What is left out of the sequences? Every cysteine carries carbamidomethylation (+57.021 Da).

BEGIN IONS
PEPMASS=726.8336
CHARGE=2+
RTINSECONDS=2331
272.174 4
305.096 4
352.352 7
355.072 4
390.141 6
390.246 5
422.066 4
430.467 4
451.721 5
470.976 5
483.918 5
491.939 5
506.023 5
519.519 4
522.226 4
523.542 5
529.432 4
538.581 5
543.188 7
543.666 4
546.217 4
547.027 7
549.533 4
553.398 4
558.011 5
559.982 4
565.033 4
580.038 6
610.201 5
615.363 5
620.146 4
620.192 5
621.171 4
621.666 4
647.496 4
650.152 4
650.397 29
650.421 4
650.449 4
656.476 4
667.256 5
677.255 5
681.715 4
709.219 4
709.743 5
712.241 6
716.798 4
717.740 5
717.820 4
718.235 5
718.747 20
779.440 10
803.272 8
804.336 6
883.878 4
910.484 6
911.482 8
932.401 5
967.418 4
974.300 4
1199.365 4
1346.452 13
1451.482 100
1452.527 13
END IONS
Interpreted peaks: 272.174: y2, 650.397: y6, 779.440: y7, 910.484: y8, 543.188: b4, 803.272: b6, 717.820: p-H2O++
Candidate: Y[Phospho]LGEMEPPALPR
Confidence: 90%
Lower-ranked matches: n/a
Formula: C62H98N15O21PS
Theoretical neutral mass: 1451.6520 Da
Intensity explained: 15%
Backbone bonds with an ion: 4 of 11
Protein: Telomere length regulation protein TEL2 homolog (TELO2, Q9Y4R8)
Position in protein: 38-49
Taxon: Homo sapiens
Neutral mass: 1451.653 Da
Residues the ladder does not order: Y1-E4, P7-L10, P11-R12

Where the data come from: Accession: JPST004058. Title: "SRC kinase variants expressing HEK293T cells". The specimen is from Homo sapiens. Proteins were cut into peptides with trypsin.